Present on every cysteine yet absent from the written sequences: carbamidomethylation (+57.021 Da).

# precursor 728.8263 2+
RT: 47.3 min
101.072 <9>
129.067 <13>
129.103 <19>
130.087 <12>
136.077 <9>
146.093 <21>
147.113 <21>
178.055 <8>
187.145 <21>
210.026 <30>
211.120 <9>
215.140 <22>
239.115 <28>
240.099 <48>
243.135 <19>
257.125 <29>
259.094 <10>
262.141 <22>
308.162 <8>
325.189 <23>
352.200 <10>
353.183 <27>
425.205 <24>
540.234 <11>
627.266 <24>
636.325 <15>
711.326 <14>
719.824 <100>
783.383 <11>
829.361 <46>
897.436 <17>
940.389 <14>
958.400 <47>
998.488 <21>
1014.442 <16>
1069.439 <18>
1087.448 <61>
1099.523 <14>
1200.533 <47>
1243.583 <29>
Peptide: QQIEETTSDYDK, probability 0.99
Mods: none
Elemental formula: C60H93N15O27
Monoisotopic mass: 1455.6365 Da
Precursor error: +1.0 ppm
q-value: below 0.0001
Measured neutral mass: 1455.638 Da
Order taken from the database: none
Labelled peaks:
* 101.072 = a1
* 129.103 = y1-18
* 130.087 = y1-17
* 136.077 = imm(Y)
* 147.113 = y1
* 215.140 = IE-28 internal
* 239.115 = b2-18
* 240.099 = b2-17
* 243.135 = IE internal
* 257.125 = b2
* 259.094 = EE internal
* 262.141 = y2
* 352.200 = b3-18
* 353.183 = b3-17
* 425.205 = y3
* 540.234 = y4
* 627.266 = y5
* 719.824 = parent-18^2+
* 829.361 = y7
* 940.389 = y8-18
* 958.400 = y8
* 1014.442 = b9-18
* 1069.439 = y9-18
* 1087.448 = y9
* 1200.533 = y10

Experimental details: Digestion was done with trypsin. Measurements were performed with Q Exactive as the instrument.